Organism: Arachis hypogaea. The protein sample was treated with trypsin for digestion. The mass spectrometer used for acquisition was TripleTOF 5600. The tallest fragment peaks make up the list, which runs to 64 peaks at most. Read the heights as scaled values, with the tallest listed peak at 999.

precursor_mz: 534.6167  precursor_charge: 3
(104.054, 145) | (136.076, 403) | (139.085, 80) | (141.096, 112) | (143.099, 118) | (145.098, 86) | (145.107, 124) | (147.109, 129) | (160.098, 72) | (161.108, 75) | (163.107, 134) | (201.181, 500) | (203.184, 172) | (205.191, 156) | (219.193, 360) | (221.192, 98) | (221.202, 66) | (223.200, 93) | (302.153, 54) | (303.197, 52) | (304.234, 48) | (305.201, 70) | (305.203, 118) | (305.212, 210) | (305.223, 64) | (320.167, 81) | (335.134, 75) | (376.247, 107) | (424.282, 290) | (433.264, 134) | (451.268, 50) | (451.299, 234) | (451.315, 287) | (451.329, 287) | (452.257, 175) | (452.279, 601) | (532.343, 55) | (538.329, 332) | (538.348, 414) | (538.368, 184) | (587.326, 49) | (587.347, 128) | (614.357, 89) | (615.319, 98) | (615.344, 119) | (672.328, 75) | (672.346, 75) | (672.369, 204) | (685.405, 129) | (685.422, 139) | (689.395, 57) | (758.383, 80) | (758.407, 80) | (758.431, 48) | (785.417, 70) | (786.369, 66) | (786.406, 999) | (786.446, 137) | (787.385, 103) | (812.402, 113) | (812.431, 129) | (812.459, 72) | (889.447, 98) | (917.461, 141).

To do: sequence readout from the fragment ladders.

The precursor at m/z 534.6167 with charge 3+ has a neutral mass of 1600.828 Da.

y series | from C-terminus | start H2O + H+ (19.018):
y1 451.315: +432.297 = K(+304.21)
y2 538.348: +87.033 = S
y3 685.422: +147.074 = F
Spacing between the final y ion and MH+: 916.41 = residues left unassigned

b-ion series, N-terminus onward, starting at 1.007 (a proton):
b1 452.279: +451.272 = F with the terminal +304.21
b2 615.344: +163.065 = Y
b3 672.369: +57.025 = G
b4 786.406: +114.037 = N
b5 917.461: +131.055 = M
Delta mass, final b ion to full peptide (MH+ minus water): 666.36 = residues left unassigned

The peptide assignment is (+304.21)-FYGNMFSK(+304.21), for which the calculated mass is 1600.853 Da.

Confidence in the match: 99%
Annotation:
* 104.054 = imm. M
* 136.076 = imm. Y
* 305.212 = cleaved tag
* 335.134 = internal YGN
* 424.282 = a1+
* 451.315 = y1+
* 452.279 = b1+
* 538.348 = y2+
* 587.347 = a2+
* 615.344 = b2+
* 672.369 = b3+
* 685.422 = y3+
* 758.407 = a4+
* 786.406 = b4+
* 889.447 = a5+
* 917.461 = b5+